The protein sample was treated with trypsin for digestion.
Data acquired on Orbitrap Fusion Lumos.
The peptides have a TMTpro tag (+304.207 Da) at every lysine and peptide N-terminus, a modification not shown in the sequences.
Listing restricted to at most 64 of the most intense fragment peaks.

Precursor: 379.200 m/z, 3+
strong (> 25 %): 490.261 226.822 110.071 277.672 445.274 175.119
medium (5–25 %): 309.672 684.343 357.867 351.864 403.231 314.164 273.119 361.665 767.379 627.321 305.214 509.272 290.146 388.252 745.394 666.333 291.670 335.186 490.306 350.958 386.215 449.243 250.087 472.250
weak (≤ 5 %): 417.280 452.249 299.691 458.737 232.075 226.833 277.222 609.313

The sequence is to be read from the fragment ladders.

The precursor at m/z 379.200, charge 3+, has a neutral mass of 1134.578 Da.

y ions read from the C-terminal end; the starting point is water plus a proton (19.018):
y1 175.119: +156.101 = R
y2 290.146: +115.027 = D
y3 403.231: +113.085 = L/I
y4 490.261: +87.030 = S
y5 627.321: +137.060 = H
y6 684.343: +57.022 = G
What is left from the last y ion to MH+: 451.24 = M(+15.99) with the terminal +304.21

Reading the b ions from the N-terminus, with a proton (1.007) as the start:
b1 452.249: +451.242 = M(+15.99) with the terminal +304.21
b2 509.272: +57.023 = G

The match is M(+15.99)GHSIDR (calculated mass 1134.578 Da). The steps do not tell L from I, so the letters chosen there are not shown by the ladders.

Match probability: 99%
What each peak is: y4 = 490.261 | imm(H) = 110.071 | b2-CH4SO = 445.274 | y1 = 175.119 | y6 = 684.343 | p-CH4SO^3 = 357.867 | y3 = 403.231 | y5^2 = 314.164 | y2-NH3 = 273.119 | y5 = 627.321 | whole tag = 305.214 | b2 = 509.272 | y2 = 290.146 | y6-H2O = 666.333 | y4-H2O = 472.250 | b1 = 452.249 | y5-H2O = 609.313